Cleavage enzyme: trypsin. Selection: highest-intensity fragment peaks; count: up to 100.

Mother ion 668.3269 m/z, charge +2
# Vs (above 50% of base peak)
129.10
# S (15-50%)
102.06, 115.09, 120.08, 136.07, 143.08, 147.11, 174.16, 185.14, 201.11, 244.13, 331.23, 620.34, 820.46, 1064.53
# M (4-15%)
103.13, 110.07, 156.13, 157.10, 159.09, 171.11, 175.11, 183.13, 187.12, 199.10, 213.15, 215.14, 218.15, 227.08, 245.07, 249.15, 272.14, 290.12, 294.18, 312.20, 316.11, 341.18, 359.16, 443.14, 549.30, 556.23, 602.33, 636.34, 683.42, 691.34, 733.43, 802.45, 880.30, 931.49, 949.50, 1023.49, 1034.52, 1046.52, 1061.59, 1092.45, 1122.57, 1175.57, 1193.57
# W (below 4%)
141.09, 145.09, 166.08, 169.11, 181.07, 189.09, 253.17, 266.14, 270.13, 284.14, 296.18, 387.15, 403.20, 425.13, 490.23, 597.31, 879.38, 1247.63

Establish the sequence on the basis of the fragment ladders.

Charge 2+ and m/z 668.3269 put the neutral mass of the precursor at 1334.639 Da.

y fragments, read from the C-terminus, starting with one water and one proton (19.018):
y2 218.15: +199.13 = a gap that fits A + K (order open)
y3 331.23: +113.08 = L/I
y(n) 549.30: +218.07 = a gap that fits A + M(+15.99), or M + S (order open)
y(n) 620.34: +71.04 = A
y(n) 733.43: +113.09 = L/I
y(n) 820.46: +87.03 = S
y(n) 949.50: +129.04 = E
y(n) 1064.53: +115.03 = D
y(n) 1193.57: +129.04 = E
The gap from the last y ion to the whole peptide (MH+) is 142.08, which corresponds to tentatively A + A

From the N-terminus, the b series, with one proton (1.007) as its origin:
b2 143.08: +142.07 = tentatively A + A
b4 387.15: +244.07 = a gap that fits D + E, or M(+15.99) + P (order open)

Sequence with mass gaps: <142.07>EDESLA<218.07>L<199.13>. Each L may be isoleucine.

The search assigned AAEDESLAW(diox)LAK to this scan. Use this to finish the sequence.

AA weighs 142.074, for the gap of 142.07.
W(diox) weighs 218.069, for the gap of 218.07.
AK weighs 199.132, for the gap of 199.13.
The peptide's calculated mass is 1334.635 Da.

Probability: 0.90
Matched peaks: y1-H2O at 129.10, b2 at 143.08, a2 at 115.09, y9 at 1064.53, y3 at 331.23, y7 at 820.46, imm(E) at 102.06, y5 at 620.34, a3 at 244.13, y2 at 218.15, y8 at 949.50, y6 at 733.43, y7-H2O at 802.45, y10 at 1193.57, y10-H2O at 1175.57, y9-H2O at 1046.52, y4 at 549.30, imm(W) at 159.09, int AED at 316.11, y8-H2O at 931.49, b4 at 387.15, int LAW(diox) at 403.20, int SLAW(diox) at 490.23